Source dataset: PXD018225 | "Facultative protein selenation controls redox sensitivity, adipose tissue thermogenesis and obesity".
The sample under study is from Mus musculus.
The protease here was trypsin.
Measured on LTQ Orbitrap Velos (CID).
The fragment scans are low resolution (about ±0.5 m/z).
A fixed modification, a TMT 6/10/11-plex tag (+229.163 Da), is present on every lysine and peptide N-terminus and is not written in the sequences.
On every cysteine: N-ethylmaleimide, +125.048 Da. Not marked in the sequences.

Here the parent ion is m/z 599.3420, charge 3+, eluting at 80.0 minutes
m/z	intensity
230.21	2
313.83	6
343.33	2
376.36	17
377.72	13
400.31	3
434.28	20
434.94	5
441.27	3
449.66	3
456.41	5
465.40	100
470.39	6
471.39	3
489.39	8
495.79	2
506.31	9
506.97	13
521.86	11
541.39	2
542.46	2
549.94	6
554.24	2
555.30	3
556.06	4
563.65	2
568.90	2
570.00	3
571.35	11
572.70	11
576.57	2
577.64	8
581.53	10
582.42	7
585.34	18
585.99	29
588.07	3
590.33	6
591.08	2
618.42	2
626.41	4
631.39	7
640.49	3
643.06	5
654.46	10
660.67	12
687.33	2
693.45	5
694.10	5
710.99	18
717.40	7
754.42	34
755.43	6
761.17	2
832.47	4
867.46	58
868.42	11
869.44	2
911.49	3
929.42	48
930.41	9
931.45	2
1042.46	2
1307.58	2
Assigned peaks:
376.36,y1 +K
489.39,y2 +L
717.40,y3 +C
832.47,y4 +D
929.42,y5 +P
465.40,y5^2
521.86,y6^2 +L
585.99,y7^2 +Q
343.33,b1 +L
400.31,b2 +G
626.41,b4 +PE
754.42,b5 +Q
377.72,b5^2
867.46,b6 +L
434.28,b6^2
1307.58,b9 +PDC
654.46,b9^2
710.99,b10^2 +L
911.49,y5-H2O
755.43,b5+i
868.42,b6+i
930.41,y5+i
Sequence: LGPEQLPDCLK
Probability: 99%
Modifications: only the fixed ones
Chemical formula: C75[13C]8H136N16[15N]2O23S
Error: +4.8 ppm
Intensity explained: 66%
Cleavages seen: 9 of 10
Organism: Mus musculus
Neutral mass: 1795.004 Da
Order not shown by the fragments: P3-E4